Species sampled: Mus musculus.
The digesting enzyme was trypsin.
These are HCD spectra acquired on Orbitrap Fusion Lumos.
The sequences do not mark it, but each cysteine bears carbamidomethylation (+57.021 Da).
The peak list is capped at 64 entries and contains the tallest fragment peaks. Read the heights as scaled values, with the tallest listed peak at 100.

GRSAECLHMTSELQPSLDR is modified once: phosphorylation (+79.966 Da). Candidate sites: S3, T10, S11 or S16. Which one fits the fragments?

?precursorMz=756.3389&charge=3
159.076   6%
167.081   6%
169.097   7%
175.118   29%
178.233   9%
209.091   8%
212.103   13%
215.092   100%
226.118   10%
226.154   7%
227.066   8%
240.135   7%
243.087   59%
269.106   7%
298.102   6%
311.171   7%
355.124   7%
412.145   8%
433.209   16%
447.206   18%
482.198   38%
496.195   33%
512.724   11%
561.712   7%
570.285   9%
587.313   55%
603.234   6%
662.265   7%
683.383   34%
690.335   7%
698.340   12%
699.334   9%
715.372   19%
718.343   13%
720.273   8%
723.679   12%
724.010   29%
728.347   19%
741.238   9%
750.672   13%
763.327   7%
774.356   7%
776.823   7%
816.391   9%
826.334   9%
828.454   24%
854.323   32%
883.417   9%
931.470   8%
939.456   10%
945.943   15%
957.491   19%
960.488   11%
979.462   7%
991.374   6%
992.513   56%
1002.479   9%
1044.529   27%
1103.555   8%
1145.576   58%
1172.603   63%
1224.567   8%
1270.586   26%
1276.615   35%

A modification at S3 accounts for b8²⁺ at 496.195, y10 at 1145.576 and y11 at 1276.615, whereas one at T10 does not. ion(s): b8²⁺ at 496.195, y10 at 1145.576 and y11 at 1276.615 | fits: S3 | does not fit: S11. S3, not S16, is consistent with y5 at 587.313, y10 at 1145.576 and y11 at 1276.615. Site = S3; peptide = GRS[+79.9663]AECLHMTSELQPSLDR.

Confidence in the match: 0.99
Peak assignments: 1145.576 = y10; 587.313 = y5; 1276.615 = y11; 496.195 = b8²⁺; 854.323 = b7; 175.118 = y1; 724.010 = precursor-H3PO4³⁺ 13C; 1044.529 = y9; 828.454 = y7; 715.372 = y6; 957.491 = y8; 447.206 = b8-H3PO4²⁺; 698.340 = y6-NH3; 723.679 = precursor-H3PO4³⁺; 512.724 = b9-H3PO4²⁺; 741.238 = b6; 570.285 = y5-NH3; 720.273 = b12²⁺; 561.712 = b9²⁺; 776.823 = b13²⁺; 603.234 = b10-H2O²⁺; 991.374 = b8